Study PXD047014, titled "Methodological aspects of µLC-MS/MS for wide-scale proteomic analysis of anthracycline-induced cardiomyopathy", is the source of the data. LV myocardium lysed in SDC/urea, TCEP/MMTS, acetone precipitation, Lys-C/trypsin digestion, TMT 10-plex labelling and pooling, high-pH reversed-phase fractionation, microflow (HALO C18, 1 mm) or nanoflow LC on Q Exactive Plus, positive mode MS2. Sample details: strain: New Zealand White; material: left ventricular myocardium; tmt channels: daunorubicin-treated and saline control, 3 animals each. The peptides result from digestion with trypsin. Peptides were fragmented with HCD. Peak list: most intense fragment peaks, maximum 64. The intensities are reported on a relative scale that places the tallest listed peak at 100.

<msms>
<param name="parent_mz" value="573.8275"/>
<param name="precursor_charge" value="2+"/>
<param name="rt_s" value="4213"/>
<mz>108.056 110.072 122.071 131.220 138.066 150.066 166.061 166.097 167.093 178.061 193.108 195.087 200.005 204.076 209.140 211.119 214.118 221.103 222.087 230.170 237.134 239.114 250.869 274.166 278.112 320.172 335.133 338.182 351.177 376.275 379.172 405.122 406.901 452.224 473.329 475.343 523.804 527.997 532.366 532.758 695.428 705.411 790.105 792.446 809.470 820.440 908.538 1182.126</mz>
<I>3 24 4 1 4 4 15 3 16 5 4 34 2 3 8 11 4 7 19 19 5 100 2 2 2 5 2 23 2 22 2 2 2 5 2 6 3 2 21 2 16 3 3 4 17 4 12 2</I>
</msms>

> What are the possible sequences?
THVNYGVK[TMT6plex]
ID confidence: 99%

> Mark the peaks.
239.114 b2
110.072 imm(H)
338.182 b3
376.275 y1
532.366 y3
230.170 tag ion
809.470 y5
695.428 y4
908.538 y6
211.119 a2
209.140 internal HV-CO
221.103 b2-H2O
475.343 y2
237.134 internal HV
320.172 b3-H2O
452.224 b4
792.446 y5-NH3
214.118 internal VN
351.177 internal HVN
335.133 internal NYG
278.112 internal NY

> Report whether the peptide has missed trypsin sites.
It has none.

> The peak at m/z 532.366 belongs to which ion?
The ion at m/z 532.366 is y3, corresponding to the last 3 residues (GVK), charge 1+.

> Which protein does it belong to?
Trifunctional enzyme subunit alpha, mitochondrial (HADHA, G1SXX5), residues 39 to 46.